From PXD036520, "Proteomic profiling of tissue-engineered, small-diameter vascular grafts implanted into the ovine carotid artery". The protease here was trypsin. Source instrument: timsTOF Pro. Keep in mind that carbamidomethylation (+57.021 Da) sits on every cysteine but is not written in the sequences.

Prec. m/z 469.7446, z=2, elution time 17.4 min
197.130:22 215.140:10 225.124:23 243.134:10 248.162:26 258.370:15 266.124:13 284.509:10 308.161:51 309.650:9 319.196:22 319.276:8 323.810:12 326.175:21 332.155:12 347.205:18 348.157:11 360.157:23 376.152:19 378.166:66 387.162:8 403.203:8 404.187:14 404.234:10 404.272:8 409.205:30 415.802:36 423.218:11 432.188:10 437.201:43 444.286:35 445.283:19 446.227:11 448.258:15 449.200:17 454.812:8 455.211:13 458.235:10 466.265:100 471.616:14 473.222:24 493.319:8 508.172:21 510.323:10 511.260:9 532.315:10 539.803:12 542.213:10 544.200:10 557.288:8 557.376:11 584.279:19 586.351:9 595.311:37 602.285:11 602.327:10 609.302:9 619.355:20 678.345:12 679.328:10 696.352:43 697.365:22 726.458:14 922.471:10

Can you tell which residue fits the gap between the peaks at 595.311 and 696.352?
The residue mass of threonine (T) is 101.048, which matches the gap of 101.041.

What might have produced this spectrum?
  ELTEFAKT [0.99]

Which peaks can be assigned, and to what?
a2: 215.14
b2-H2O: 225.12
b2: 243.13
y2: 248.16
y3: 319.20
b3-H2O: 326.18
int. FAK: 347.21
int. EFA: 348.16
int. TEF-H2O: 360.16
int. TEF: 378.17
y4-H2O: 448.26
int. TEFA: 449.20
b4-H2O: 455.21
y4: 466.27
b4: 473.22
y5: 595.31
b5-H2O: 602.29
y6-H2O: 678.35
y6-NH3: 679.33
y6: 696.35

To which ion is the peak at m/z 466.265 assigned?
m/z 466.265 is assigned as y4, that is, the last 4 residues (FAKT), charge 1+.

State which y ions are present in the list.
y2, y3, y4, y5 and y6.